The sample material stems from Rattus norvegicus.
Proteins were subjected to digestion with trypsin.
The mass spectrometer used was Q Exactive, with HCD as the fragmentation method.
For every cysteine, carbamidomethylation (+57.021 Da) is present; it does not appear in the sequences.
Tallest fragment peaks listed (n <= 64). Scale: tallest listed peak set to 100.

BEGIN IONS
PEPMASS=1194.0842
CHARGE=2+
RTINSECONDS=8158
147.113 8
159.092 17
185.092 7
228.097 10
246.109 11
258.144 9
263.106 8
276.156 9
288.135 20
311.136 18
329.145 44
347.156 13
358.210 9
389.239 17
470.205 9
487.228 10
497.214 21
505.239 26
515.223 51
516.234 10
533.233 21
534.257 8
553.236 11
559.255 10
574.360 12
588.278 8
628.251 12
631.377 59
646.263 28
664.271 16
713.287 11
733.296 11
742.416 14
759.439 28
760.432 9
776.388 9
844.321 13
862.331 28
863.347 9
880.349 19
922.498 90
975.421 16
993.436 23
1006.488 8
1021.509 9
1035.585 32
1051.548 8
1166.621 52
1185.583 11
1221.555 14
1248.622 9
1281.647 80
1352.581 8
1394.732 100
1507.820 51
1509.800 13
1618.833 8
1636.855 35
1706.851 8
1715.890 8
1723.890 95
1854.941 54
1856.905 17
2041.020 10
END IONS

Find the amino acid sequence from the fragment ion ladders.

With a charge of 2+, the precursor at m/z 1194.0842 amounts to 2386.154 Da as a neutral molecule.

y ladder (C-terminus first), start = water + proton (19.018):
y1 147.113: +128.095 = K
y2 276.156: +129.043 = E
y3 389.239: +113.083 = L/I
y5 574.360: +185.121 = a gap that could be G + K
y6 631.377: +57.017 = G
y7 759.439: +128.062 = Q
y8 922.498: +163.059 = Y
y9 1035.585: +113.087 = L/I
y10 1166.621: +131.036 = M
y11 1281.647: +115.026 = D
y12 1394.732: +113.085 = L/I
y13 1507.820: +113.088 = L/I
y14 1636.855: +129.035 = E
y15 1723.890: +87.035 = S
y16 1854.941: +131.051 = M
y17 2041.020: +186.079 = W
MH+ minus the last y ion: 346.14 = residues not identified by this step

b series | from N-terminus | start H+ (1.007):
b? 246.109: +245.102 = a gap that could be M + N
b? 347.156: +101.047 = T
b? 533.233: +186.077 = W
b? 664.271: +131.038 = M
b? 880.349: +216.078 = a gap that could be D + T, or E + S
b? 993.436: +113.087 = L/I
b? 1221.555: +228.119 = a gap that could be D + L/I, or E + V
b? 1352.581: +131.026 = M

Together the steps give <245.102>TWMSELLDMLYQG<185.121>LEK, with each open stretch written as its mass. L is written for L/I.

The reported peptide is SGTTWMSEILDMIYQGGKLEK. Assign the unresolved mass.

245.102 = SGT (calculated 245.101)
185.121 = GK (calculated 185.116)
Whole peptide: calculated 2386.155 Da, measured 2386.154.

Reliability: 0.99
Matched peaks: 147.113 (y1) | 276.156 (y2) | 389.239 (y3) | 574.360 (y5) | 631.377 (y6) | 759.439 (y7) | 922.498 (y8) | 1035.585 (y9) | 1166.621 (y10) | 1281.647 (y11) | 1394.732 (y12) | 1507.820 (y13) | 1636.855 (y14) | 1723.890 (y15) | 1854.941 (y16) | 2041.020 (y17) | 246.109 (b3) | 347.156 (b4) | 533.233 (b5) | 664.271 (b6) | 880.349 (b8) | 993.436 (b9) | 1221.555 (b11) | 1352.581 (b12) | 258.144 (y2-H2O) | 742.416 (y7-NH3) | 1618.833 (y14-H2O) | 1706.851 (y15-NH3) | 228.097 (b3-H2O) | 329.145 (b4-H2O) | 515.223 (b5-H2O) | 646.263 (b6-H2O) | 733.296 (b7-H2O) | 862.331 (b8-H2O) | 975.421 (b9-H2O) | 505.239 (a5) | 1185.583 (precursor-NH3²⁺) | 288.135 (internal TW) | 159.092 (imm(W))